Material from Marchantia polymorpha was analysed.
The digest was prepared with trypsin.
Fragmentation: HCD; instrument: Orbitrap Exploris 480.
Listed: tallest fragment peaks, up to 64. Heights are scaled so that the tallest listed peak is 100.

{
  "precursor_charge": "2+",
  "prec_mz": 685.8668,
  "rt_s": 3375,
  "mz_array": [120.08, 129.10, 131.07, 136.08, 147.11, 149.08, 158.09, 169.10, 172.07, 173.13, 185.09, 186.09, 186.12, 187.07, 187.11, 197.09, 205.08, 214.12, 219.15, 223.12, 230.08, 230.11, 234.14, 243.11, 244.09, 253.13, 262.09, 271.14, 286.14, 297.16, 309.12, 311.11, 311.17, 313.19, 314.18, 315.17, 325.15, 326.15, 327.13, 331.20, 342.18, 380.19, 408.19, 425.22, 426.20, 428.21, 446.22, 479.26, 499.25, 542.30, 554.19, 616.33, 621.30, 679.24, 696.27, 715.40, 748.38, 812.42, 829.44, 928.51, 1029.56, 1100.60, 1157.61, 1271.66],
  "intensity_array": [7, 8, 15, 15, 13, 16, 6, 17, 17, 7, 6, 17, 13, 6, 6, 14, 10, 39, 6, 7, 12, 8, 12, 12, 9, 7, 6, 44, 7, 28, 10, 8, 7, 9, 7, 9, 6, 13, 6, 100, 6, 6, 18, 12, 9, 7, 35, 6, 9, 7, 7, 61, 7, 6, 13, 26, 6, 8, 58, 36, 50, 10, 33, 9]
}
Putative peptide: VNGATVNVGIDPSK
Certainty: 99%
Matched intensity: 71% | Neutral mass: 1369.719 Da | Order taken from the database: G9-I10
Peak annotations:
  331.20 y3
  616.33 y6
  829.44 y8
  1029.56 y10
  271.14 b3
  214.12 b2
  928.51 y9
  446.22 y4
  1157.61 y12
  297.16 TVN-H2O internal
  715.40 y7
  172.07 NG internal
  197.09 b2-NH3
  147.11 y1
  186.12 a2
  243.11 NGA internal
  425.22 b5-H2O
  234.14 y2
  1100.60 y11
  315.17 TVN internal
  1271.66 y13
  426.20 b5-NH3
  313.19 y3-H2O
  129.10 y1-H2O
  230.11 GAT internal
  286.14 GID internal
  253.13 b3-H2O
  542.30 b6
  428.21 y4-H2O
  314.18 a4
  342.18 b4
  325.15 b4-NH3
  185.09 PS internal